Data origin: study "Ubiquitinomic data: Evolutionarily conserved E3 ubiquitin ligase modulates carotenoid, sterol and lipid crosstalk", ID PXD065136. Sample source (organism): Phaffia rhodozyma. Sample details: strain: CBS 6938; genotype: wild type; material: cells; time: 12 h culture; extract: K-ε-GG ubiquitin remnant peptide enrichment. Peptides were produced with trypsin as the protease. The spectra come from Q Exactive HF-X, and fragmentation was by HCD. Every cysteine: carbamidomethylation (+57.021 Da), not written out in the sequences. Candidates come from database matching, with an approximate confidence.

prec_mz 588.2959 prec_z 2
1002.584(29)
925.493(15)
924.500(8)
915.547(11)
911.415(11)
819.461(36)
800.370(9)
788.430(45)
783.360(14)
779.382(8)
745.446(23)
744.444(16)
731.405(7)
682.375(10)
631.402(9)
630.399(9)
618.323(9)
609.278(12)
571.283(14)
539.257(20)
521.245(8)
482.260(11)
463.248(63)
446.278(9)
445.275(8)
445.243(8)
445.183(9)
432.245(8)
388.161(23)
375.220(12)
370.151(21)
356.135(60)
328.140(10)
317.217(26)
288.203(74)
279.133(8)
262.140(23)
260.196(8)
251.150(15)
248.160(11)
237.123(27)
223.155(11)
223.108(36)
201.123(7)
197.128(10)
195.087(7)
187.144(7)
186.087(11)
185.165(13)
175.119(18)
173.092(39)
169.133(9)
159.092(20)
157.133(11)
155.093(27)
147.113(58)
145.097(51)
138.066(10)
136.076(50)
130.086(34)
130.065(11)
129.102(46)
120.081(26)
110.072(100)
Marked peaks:
mz,ion
147.11,y1
260.20,y2
317.22,y3
432.25,y4
618.32,y5
731.41,y6
788.43,y7
925.49,y8
463.25,y8++
388.16,b3
445.18,b4
129.10,y1-H2O
130.09,y1-NH3
370.15,b3-H2O
223.11,a2
110.07,immonium H
136.08,immonium Y
159.09,immonium W
Suggested sequence: SYHGLWDGLK (high, 99%)
Elemental formula: C55H78N14O15 | Calculated monoisotopic mass: 1174.5771 Da | Precursor error: +0.1 ppm | Explained intensity: 42% | Bonds covered: 8 of 9 | Protein match: Mitochondrial fad carrier protein (A0A0F7SSS9) | Location: 157-166 | Species: Phaffia rhodozyma | Precursor neutral mass: 1174.577 Da